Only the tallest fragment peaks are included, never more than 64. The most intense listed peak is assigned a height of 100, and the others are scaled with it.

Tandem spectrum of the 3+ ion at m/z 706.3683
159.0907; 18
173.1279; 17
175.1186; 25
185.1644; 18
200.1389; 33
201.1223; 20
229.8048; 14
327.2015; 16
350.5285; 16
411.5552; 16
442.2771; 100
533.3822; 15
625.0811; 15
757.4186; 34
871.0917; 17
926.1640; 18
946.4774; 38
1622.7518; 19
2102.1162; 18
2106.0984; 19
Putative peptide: LVNVTNASEMSTLTVDPAVR
Certainty: low, 60%
Interpreted peaks:
159.0907; 18 "?"
173.1279; 17 "?"
175.1186; 25 "y1"
185.1644; 18 "a2"
200.1389; 33 "?"
201.1223; 20 "?"
229.8048; 14 "?"
327.2015; 16 "b3"
350.5285; 16 "?"
411.5552; 16 "?"
442.2771; 100 "y4"
533.3822; 15 "?"
625.0811; 15 "?"
757.4186; 34 "y7"
871.0917; 17 "?"
926.1640; 18 "?"
946.4774; 38 "?"
1622.7518; 19 "?"
2102.1162; 18 "?"
2106.0984; 19 "?"

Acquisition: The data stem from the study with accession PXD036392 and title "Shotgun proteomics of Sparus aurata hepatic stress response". The sample originates from Sparus aurata. The sample: material: liver; trial: net handling; time: 45 days. Peptides were generated by digestion with trypsin. Mass spectrometer: Q Exactive.